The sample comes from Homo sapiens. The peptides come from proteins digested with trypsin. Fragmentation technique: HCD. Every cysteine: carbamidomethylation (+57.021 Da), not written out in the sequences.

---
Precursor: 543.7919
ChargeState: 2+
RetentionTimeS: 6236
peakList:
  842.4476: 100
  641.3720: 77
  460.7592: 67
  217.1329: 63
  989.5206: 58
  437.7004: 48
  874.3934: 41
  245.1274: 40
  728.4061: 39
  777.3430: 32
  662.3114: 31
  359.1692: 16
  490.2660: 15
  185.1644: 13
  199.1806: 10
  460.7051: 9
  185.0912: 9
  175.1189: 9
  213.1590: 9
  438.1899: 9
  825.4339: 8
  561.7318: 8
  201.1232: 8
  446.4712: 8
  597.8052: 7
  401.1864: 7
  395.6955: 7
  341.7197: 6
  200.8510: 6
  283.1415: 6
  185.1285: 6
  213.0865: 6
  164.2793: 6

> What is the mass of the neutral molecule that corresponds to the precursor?
The neutral mass is 1085.569 Da, from (m/z − 1.00728) × 2.

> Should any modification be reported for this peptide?
No, none.

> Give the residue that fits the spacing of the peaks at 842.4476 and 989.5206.
With a residue mass of 147.0684, phenylalanine (F) matches the gap of 147.0730.

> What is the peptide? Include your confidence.
1. PFNSPANLAR: 90%

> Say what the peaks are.
  842.4476 y8
  641.3720 y6
  217.1329 a2
  989.5206 y9
  245.1274 b2
  728.4061 y7
  359.1692 b3
  185.0912 int. SP
  175.1189 y1
  283.1415 int. PAN
  185.1285 int. LA

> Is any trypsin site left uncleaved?
The peptide contains none.

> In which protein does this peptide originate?
Zinc finger protein 574 (ZNF574, Q6ZN55), residues 531 to 540.

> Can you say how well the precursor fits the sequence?
The m/z calculates to 543.7882, so the error is +6.9 ppm.